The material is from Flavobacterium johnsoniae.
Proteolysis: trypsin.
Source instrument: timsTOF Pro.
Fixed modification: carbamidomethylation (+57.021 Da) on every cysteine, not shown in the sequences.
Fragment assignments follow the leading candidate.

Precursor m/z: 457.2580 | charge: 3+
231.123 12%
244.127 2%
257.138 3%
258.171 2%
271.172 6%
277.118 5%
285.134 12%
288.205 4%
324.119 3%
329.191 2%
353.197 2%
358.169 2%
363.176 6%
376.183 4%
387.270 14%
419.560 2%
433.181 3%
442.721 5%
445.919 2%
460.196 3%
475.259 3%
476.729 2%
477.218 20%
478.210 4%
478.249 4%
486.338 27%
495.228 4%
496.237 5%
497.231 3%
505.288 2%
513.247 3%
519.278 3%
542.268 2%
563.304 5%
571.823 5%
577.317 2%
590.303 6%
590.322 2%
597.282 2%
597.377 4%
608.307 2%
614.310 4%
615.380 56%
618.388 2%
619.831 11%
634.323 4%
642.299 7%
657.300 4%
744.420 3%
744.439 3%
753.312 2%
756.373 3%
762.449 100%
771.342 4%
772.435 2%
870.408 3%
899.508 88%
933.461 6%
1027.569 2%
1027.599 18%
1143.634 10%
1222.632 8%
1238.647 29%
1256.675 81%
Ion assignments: 288.21 y2; 387.27 y3; 486.34 y4; 615.38 y5; 762.45 y6; 899.51 y7; 1027.60 y8; 571.82 y9^2+; 1256.68 y10; 419.56 y10^3+; 608.31 b5; 442.72 b7^2+; 271.17 y2-NH3; 597.38 y5-H2O; 744.44 y6-H2O; 563.30 y9-NH3^2+; 1238.65 y10-H2O; 619.83 y10-H2O^2+; 590.30 b5-H2O; 244.13 internal-DK; 257.14 internal-HF-CO; 277.12 internal-FE; 285.13 internal-HF; 358.17 internal-NDK; 376.18 internal-FEV; 495.23 internal-NDKH; 513.25 internal-HFEV; 542.27 internal-KHFE
Matches:
1. INDKHFEVVIR | 99%
Elemental formula: C62H100N18O17 | Backbone bonds with an ion: 9 of 10 | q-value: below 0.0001 | Protein's organism: Flavobacterium johnsoniae | Residues the ladder does not order: I10-R11